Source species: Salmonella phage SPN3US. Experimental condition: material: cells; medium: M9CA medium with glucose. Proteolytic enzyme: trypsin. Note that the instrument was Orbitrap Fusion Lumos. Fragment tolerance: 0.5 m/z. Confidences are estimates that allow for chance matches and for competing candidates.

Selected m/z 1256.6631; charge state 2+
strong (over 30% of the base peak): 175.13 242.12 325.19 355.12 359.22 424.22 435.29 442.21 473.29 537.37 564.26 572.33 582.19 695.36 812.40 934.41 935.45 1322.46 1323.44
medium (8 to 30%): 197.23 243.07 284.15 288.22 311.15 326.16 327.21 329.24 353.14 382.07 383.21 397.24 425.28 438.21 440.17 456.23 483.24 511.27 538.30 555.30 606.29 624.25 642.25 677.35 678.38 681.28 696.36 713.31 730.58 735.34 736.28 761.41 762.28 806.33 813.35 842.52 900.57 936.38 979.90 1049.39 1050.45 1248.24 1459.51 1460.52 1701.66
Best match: AAVLSLSAVQLHGSEDQAYVNALR - high, 99%
Mods: none; Monoisotopic mass: 2511.3082 Da; Error: +1.4 ppm; Intensity explained: 56%; Backbone bonds with an ion: 18 of 23; Precursor neutral mass: 2511.312 Da; Residues the ladder does not order: A1-V3, Q10-L11, G13-E15
Marked peaks:
b3: 242.12
b5-H2O: 424.22
y1: 175.13
y8: 934.41
y8 M+1: 935.45
y4: 473.29
b5: 442.21
y12: 1322.46
b9: 812.40
b4: 355.12
b8-H2O: 695.36
y5: 572.33
b6-H2O: 537.37
y3: 359.22
y13(2+): 730.58
y6: 735.34
y9: 1049.39
b8: 713.31
b5-H2O M+1: 425.28
b7-H2O or b13(2+): 624.25
y2: 288.22
y7: 806.33
a4: 327.21
y16(2+): 900.57
b8-H2O M+1: 696.36
b9 M+1: 813.35
b7: 642.25
b6: 555.30
y4-NH3: 456.23
y13: 1459.51
y9 M+1: 1050.45